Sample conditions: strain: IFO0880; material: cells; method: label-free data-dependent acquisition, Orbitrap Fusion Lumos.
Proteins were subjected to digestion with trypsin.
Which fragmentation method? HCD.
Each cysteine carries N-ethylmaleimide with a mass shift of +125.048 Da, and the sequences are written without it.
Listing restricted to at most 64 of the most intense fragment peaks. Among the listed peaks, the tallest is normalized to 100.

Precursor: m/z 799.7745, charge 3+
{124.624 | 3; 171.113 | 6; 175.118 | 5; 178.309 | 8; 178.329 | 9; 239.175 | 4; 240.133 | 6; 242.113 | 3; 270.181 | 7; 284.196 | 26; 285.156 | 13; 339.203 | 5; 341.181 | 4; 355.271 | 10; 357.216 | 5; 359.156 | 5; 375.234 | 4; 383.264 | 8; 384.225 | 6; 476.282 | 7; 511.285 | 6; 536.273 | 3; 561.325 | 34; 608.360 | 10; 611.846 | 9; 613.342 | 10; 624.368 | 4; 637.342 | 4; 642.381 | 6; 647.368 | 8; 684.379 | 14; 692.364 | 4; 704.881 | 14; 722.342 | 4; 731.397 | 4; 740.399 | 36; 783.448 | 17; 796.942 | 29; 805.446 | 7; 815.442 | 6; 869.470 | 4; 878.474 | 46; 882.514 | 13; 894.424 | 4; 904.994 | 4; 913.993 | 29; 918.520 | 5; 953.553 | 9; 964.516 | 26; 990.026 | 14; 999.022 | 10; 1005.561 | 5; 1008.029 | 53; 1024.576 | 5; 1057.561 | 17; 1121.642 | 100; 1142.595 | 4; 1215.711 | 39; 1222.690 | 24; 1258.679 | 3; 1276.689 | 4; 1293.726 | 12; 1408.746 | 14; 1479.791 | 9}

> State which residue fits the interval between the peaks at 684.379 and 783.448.
The difference is 99.069, which corresponds to valine (V), residue mass 99.068.

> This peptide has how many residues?
It has 24 residues.

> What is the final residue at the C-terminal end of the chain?
It is arginine (R).

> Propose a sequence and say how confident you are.
IGIVSTAYLADATPAAVVAHTSLR
Est. probability: 0.99

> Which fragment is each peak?
171.113 = b2, 175.118 = y1, 240.133 = int(PAA), 270.181 = int(GIV), 284.196 = b3, 339.203 = int(PAAV), 341.181 = int(ATPA), 355.271 = a4, 357.216 = int(GIVS), 359.156 = int(ADAT), 375.234 = y3, 383.264 = b4, 476.282 = y4, 561.325 = y11(2+), 611.846 = y12(2+), 613.342 = y5, 624.368 = b7-H2O, 642.381 = b7, 647.368 = y13(2+), 684.379 = y6, 704.881 = y14(2+), 731.397 = y15-H2O(2+), 740.399 = y15(2+), 783.448 = y7, 796.942 = y16(2+), 805.446 = b8, 869.470 = y17-H2O(2+), 878.474 = y17(2+), 882.514 = y8, 904.994 = y18-H2O(2+), 913.993 = y18(2+), 953.553 = y9, 964.516 = y19(2+), 999.022 = y20-H2O(2+), 1008.029 = y20(2+), 1057.561 = y21(2+), 1121.642 = y11, 1222.690 = y12, 1258.679 = b13-H2O, 1276.689 = b13, 1293.726 = y13, 1408.746 = y14, 1479.791 = y15

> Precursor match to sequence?
With a calculated m/z of 799.7761, the error comes to -2.0 ppm.

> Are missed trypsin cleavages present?
Missed sites: 0.

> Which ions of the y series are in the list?
y1, y3, y4, y5, y6, y7, y8, y9, y11, y12, y13, y14, y15, y16, y17, y18, y19, y20 and y21.